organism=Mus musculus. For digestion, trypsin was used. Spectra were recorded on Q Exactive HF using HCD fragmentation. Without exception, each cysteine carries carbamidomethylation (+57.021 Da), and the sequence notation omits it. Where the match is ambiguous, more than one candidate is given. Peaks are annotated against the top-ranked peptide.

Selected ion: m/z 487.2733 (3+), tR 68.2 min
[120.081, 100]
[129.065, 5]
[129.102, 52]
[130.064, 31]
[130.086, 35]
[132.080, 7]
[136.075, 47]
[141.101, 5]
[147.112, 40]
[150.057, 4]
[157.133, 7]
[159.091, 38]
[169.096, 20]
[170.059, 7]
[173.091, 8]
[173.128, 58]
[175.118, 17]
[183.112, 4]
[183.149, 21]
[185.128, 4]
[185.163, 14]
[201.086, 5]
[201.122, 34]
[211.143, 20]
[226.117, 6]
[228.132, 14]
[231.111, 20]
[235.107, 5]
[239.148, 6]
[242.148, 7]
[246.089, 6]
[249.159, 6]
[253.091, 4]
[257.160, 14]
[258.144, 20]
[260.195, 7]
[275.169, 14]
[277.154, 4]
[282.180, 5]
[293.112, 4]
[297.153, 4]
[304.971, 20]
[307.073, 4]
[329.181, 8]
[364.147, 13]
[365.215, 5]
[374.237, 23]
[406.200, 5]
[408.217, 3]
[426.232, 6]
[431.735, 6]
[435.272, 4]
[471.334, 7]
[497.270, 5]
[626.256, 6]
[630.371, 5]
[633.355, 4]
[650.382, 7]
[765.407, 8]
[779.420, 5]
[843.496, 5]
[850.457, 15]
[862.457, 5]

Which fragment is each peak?
173.128: a2+, 129.102: y1-H2O+, 136.075: immonium Y, 147.112: y1+, 130.086: y1-NH3+, 201.122: b2+, 374.237: y3+, 258.144: y2-NH3+, 850.457: y7+, 275.169: y2+, 257.160: y2-H2O+, 364.147: int. AEY, 329.181: b3+, 650.382: y5+, 426.232: b4+, 779.420: y6+, 497.270: b5+, 282.180: int. PAI, 297.153: int. QPA, 633.355: y5-NH3+, 183.112: b2-H2O+, 408.217: b4-H2O+

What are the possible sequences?
SLQPAIAEYIVQK
Reliability: confident, 99%

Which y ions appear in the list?
y1, y2, y3, y5, y6 and y7.

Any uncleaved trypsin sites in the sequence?
There are none.